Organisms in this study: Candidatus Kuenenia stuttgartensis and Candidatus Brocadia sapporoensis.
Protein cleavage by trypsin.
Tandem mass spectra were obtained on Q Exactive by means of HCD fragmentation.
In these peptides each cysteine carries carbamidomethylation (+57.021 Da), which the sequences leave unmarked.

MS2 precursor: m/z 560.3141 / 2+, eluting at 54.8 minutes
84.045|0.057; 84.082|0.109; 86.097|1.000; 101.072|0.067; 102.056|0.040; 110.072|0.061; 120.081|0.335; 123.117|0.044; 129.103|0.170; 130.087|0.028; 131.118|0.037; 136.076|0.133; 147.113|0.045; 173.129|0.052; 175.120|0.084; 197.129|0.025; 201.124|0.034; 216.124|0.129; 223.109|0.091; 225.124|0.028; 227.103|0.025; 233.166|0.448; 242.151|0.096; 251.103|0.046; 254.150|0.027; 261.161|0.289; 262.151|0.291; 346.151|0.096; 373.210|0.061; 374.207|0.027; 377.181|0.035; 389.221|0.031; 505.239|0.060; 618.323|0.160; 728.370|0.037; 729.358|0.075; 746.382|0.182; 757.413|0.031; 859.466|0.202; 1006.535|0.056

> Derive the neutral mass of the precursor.
Take the m/z, subtract 1.00728, multiply what remains by 2, and you get 1118.614 Da.

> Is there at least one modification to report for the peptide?
No.

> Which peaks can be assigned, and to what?
ion	m/z
immonium Q-NH3	84.045
immonium L/I	86.097
immonium Q	101.072
immonium F	120.081
y1	175.120
a2	233.166
int. IQ	242.151
b2	261.161
y2	262.151
y3	377.181
int. FIQ	389.221
y4	505.239
y5	618.323
y6-H2O	728.370
y6-NH3	729.358
y6	746.382
y7	859.466
y8	1006.535

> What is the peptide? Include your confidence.
* IFIQLQDSR	99%